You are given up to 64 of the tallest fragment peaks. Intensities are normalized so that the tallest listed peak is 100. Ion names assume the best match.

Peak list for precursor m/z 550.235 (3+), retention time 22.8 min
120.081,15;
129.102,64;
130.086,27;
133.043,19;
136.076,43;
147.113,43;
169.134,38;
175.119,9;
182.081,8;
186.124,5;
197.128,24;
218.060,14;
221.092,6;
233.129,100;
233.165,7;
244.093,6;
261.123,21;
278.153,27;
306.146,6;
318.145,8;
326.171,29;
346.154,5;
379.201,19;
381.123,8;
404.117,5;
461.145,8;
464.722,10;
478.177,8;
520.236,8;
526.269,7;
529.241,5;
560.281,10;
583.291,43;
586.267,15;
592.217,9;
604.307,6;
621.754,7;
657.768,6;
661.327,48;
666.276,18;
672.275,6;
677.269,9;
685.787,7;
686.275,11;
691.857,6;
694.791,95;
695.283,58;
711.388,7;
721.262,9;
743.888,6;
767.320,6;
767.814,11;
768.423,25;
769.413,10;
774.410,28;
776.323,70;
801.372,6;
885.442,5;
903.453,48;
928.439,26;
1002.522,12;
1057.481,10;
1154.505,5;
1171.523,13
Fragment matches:
ion	m/z
y1	147.113
y2	278.153
y3	379.201
y4	526.269
y5	583.291
y6	711.388
y8	928.439
y8 2+	464.722
y9	1057.481
y9 2+	529.241
y10	1171.523
y10 2+	586.267
y11 2+	666.276
y12 2+	694.791
y13 2+	776.323
b2	261.123
b3	318.145
b4	478.177
b5	592.217
b6	721.262
b12 2+	686.275
y1-H2O	129.102
y1-NH3	130.086
y9-H2O 2+	520.236
y10-NH3	1154.505
y11-NH3 2+	657.768
y12-H2O 2+	685.787
y13-H2O 2+	767.320
y13-NH3 2+	767.814
b12-H2O 2+	677.269
a2	233.129
GK internal	186.124
GC[Carbamidomethyl] internal	218.060
YG internal	221.092
NE internal	244.093
GFT internal	306.146
C[Carbamidomethyl]GK internal	346.154
YGC[Carbamidomethyl] internal	381.123
GC[Carbamidomethyl]NE internal	461.145
imm F	120.081
imm C(cam)	133.043
imm Y	136.076
Best hit: PYGC[Carbamidomethyl]NEC[Carbamidomethyl]GKGFTMK
Posterior probability: 99%
Close rivals: n/a
Mods: carbamidomethylation on C4 and carbamidomethylation on C7
Theoretical neutral mass: 1647.6844 Da
Intensity explained: 68%
Backbone bonds with an ion: 12 of 13

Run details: Sample details: run type: standard. Fragmented using HCD. Sample: chemically synthesised peptides.